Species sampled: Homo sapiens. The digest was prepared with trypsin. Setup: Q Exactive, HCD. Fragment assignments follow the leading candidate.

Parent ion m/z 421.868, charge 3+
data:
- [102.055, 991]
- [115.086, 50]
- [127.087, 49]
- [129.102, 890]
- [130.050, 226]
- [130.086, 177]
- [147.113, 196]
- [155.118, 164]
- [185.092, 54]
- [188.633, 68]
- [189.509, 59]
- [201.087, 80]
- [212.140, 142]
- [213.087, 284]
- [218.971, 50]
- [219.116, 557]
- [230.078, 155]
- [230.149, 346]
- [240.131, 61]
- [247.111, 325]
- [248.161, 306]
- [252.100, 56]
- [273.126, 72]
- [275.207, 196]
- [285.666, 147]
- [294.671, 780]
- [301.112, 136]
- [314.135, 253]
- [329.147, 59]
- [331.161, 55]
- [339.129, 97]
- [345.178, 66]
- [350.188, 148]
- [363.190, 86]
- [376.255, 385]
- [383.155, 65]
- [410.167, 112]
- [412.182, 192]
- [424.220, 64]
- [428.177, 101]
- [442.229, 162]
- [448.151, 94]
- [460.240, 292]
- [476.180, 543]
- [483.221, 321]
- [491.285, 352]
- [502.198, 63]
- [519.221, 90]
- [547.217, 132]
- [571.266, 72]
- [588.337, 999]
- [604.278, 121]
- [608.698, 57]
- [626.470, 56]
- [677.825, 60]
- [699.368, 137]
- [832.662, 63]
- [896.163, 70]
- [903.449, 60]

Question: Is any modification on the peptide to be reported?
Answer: Yes. To be listed: oxidation on M1.

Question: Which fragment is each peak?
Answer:
102.06	imm(E)
129.10	y1-H2O+
130.09	y1-NH3+
147.11	y1+
185.09	int(PD-CO)
188.63	y3++
201.09	int(AE)
212.14	int(TK-H2O)
213.09	int(PD)
219.12	a2+
230.08	int(ND)
230.15	int(TK)
247.11	b2+
275.21	y2+
285.67	y5-H2O++
294.67	y5++
301.11	int(NDA)
314.14	int(PDT)
329.15	int(VND)
345.18	int(DTK)
350.19	y6-H2O++
376.26	y3+
412.18	b4-CH4SO+
442.23	int(PDTK)
476.18	b4+
483.22	b5-CH4SO+
491.29	y4+
519.22	a5+
547.22	b5+
588.34	y5+
699.37	y6-H2O+
903.45	y8+

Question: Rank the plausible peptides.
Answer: {"M[Oxidation]VNDAEPDTKK": 0.99}